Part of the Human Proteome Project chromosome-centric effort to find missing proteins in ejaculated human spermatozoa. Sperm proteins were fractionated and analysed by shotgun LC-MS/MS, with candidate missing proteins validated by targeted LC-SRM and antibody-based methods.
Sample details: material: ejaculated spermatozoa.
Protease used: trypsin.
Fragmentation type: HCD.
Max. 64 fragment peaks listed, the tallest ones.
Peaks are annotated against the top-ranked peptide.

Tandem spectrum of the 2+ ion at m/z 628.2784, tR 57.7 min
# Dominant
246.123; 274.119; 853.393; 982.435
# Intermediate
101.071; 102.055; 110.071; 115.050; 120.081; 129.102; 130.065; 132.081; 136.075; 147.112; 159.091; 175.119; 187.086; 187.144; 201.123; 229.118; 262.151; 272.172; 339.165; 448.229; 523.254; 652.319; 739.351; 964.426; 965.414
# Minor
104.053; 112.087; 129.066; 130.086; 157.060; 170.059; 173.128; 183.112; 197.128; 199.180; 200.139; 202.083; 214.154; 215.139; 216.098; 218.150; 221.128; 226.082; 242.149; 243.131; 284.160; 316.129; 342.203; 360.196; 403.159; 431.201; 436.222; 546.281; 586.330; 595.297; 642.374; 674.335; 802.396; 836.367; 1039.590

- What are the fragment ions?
  y1+: 175.119
y2+: 262.151
y3+: 448.229
y4+: 595.297
y5+: 652.319
y6+: 739.351
y7+: 853.393
y8+: 982.435
b2+: 274.119
b3+: 403.159
y3-NH3+: 431.201
y7-NH3+: 836.367
y8-H2O+: 964.426
y8-NH3+: 965.414
a2+: 246.123
int. NS: 202.083
int. WE: 316.129
imm E: 102.055
imm R-NH3: 112.087
imm F: 120.081
imm W: 159.091

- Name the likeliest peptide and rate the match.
  1. SWENSGFWSR, 99%

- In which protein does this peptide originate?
  MYCBP-associated protein (MYCBPAP, Q8TBZ2), residues 300 to 309.

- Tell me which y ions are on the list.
  y1, y2, y3, y4, y5, y6, y7 and y8.